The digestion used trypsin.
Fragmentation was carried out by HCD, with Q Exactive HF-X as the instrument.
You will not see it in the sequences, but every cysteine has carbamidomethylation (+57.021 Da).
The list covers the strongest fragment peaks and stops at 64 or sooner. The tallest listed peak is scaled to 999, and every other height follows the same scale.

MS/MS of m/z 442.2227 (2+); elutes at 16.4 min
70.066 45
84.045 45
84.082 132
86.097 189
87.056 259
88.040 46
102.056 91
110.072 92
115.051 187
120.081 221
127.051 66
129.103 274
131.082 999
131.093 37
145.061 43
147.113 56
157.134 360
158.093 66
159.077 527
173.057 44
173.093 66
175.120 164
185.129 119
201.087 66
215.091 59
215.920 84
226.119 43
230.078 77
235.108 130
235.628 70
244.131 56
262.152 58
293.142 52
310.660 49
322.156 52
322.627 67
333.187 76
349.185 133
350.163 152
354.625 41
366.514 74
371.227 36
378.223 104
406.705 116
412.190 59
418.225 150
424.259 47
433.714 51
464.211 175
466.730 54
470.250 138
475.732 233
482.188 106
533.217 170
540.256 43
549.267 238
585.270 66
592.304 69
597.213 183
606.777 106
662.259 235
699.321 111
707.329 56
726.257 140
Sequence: ALNDHASR (99%)
Elemental formula: C35H58N14O13
Calculated monoisotopic mass: 882.4308 Da
Matched intensity: 27%
Backbone bonds with an ion: 7 of 7
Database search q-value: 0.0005
Neutral mass: 882.431 Da
Fragment matches:
175.120,y1
262.152,y2
333.187,y3
470.250,y4
235.628,y4^2+
585.270,y5
293.142,y5^2+
699.321,y6
350.163,y6^2+
406.705,y7^2+
185.129,b2
158.093,y1-NH3
157.134,a2
433.714,p-NH3^2+
86.097,imm L/I
87.056,imm N
88.040,imm D
110.072,imm H
Apparently also in the isolation window: GGDFDKDKDSSR, 3+, precursor 442.87. Ions: b2 115.051, b3 230.078, y3 349.185, y4 464.211, y5 592.304